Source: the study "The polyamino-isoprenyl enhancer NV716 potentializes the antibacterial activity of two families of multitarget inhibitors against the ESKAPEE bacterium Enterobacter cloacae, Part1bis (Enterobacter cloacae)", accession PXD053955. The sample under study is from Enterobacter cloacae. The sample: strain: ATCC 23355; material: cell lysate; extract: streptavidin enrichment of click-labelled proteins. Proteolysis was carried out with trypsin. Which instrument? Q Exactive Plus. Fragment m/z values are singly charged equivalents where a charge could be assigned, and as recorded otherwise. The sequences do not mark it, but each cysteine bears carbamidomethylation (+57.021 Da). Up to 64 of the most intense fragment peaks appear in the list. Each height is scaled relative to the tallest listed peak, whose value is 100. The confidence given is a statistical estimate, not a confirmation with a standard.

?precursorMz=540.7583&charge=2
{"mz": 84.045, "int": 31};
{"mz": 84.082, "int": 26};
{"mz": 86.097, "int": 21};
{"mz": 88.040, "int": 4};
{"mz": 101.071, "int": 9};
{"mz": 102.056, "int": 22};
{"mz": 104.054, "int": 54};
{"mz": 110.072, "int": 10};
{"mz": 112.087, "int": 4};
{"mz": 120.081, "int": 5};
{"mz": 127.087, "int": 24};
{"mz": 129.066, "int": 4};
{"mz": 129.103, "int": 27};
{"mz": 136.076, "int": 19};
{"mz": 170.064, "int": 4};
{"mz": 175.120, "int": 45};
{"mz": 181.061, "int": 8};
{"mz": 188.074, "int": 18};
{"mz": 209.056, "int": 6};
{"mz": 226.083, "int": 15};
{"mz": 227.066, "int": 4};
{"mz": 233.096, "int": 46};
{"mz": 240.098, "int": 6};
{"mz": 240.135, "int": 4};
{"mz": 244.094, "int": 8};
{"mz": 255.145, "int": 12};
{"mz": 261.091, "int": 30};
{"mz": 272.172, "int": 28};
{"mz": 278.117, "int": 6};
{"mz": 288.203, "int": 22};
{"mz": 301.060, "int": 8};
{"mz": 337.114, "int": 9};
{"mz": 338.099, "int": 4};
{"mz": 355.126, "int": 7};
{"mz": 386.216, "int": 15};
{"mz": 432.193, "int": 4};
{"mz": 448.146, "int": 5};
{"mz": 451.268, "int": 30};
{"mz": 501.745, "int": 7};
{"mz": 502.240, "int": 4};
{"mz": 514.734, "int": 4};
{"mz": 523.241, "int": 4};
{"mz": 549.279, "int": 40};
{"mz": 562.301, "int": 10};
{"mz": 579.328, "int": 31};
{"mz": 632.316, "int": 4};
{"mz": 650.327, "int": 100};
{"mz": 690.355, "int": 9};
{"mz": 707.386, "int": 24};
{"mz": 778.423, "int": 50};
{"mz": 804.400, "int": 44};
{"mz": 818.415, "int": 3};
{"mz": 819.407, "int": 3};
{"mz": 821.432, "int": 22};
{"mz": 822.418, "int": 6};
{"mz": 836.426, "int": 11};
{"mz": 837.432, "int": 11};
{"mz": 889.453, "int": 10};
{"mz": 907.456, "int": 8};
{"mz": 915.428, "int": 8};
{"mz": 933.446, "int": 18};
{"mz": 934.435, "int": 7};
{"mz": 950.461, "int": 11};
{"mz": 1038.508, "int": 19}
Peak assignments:
175.120: y1+
272.172: y2+
386.216: y3+
549.279: y4+
650.327: y5+
778.423: y6+
255.145: y2-NH3+
632.316: y5-H2O+
889.453: y7-H2O+
84.045: immonium E-H2O
84.082: immonium K-NH3
102.056: immonium E
104.054: immonium M
112.087: immonium R-NH3
136.076: immonium Y
ID: [Acetyl]-MEKTYNPR
Confidence: 99%
PTMs: acetylation on the N-terminus
Intensity explained: 43%
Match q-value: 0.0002
Source protein: Valine--tRNA ligase (valS, A0AA42UA82)
Protein's organism: Enterobacter cloacae
Measured neutral mass: 1079.502 Da
Further peaks fit a co-eluting peptide: ENEQQYIR [z=2] - b2+ 244.094, y2+ 288.203, y3+ 451.268, y4+ 579.328, y5+ 707.386, y6+ 836.426